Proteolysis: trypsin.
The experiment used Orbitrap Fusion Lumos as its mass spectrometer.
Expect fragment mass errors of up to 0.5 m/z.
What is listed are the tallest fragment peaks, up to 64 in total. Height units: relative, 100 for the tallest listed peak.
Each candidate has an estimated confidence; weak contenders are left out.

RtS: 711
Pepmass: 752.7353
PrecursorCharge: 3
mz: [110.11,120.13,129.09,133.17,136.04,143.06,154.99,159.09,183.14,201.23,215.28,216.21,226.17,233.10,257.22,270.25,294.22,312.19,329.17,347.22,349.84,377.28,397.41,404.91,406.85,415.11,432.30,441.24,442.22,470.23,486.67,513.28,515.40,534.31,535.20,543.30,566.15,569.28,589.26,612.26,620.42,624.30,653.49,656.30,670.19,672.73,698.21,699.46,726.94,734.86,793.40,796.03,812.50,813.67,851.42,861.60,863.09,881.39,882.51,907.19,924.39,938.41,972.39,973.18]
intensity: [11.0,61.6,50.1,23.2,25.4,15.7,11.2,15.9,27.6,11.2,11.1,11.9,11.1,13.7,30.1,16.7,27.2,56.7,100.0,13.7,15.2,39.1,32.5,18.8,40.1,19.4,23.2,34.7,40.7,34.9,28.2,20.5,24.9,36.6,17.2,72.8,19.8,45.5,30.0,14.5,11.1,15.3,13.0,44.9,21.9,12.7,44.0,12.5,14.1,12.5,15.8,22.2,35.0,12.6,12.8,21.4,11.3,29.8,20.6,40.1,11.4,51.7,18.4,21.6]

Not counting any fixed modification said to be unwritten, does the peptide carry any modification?
Yes, it has carbamidomethylation on C8.

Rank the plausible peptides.
1. RISIVENC[Carbamidomethyl]FGAAGQPLTIPGR (99%)

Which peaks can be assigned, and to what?
  442.22 y4
  543.30 y5
  656.30 y6
  377.28 y7²⁺
  881.39 y8
  441.24 y8²⁺
  938.41 y9
  270.25 b2
  470.23 b4
  698.21 b6
  349.84 b6²⁺
  812.50 b7
  406.85 b7²⁺
  972.39 b8
  486.67 b8²⁺
  589.26 b10²⁺
  624.30 b11²⁺
  129.09 a1
  329.17 y3 or a3
  569.28 b5 or y12²⁺
  120.13 imm F
  813.67 b7 13C
  882.51 y8 13C

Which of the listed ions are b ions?
b2, b4, b6, b7, b8, b10 and b11.

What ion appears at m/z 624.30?
For m/z 624.30, the assignment is b11²⁺: the first 11 residues (RISIVENCFGA), charge 2+.